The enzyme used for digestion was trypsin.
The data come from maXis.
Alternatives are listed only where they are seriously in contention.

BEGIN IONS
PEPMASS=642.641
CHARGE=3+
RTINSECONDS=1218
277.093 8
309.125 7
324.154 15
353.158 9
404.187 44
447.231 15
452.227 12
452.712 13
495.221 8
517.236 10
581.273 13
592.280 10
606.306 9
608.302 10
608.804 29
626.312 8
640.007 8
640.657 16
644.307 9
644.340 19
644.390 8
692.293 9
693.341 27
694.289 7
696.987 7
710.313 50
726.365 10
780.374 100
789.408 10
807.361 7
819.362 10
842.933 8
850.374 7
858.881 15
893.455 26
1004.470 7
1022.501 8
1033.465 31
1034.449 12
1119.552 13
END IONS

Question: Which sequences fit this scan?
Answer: NTHVEEPPEISSSDKEK (99%)

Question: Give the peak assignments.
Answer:
324.154	internal-EPP
353.158	b3
404.187	b7(2+)
447.231	y8(2+)
452.227	b4
452.712	b8(2+)
495.221	internal-HVEE
517.236	b9(2+)
581.273	b5
606.306	y5
608.804	y11(2+)
692.293	b6-H2O
693.341	y6
710.313	b6
780.374	y7
807.361	b7
893.455	y8
1004.470	y9-H2O
1022.501	y9
1033.465	b9
1119.552	y10

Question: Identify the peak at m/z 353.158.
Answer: The signal at m/z 353.158 corresponds to b3, namely the first 3 residues (NTH), charge 1+.

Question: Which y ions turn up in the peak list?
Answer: y5, y6, y7, y8, y9, y10 and y11.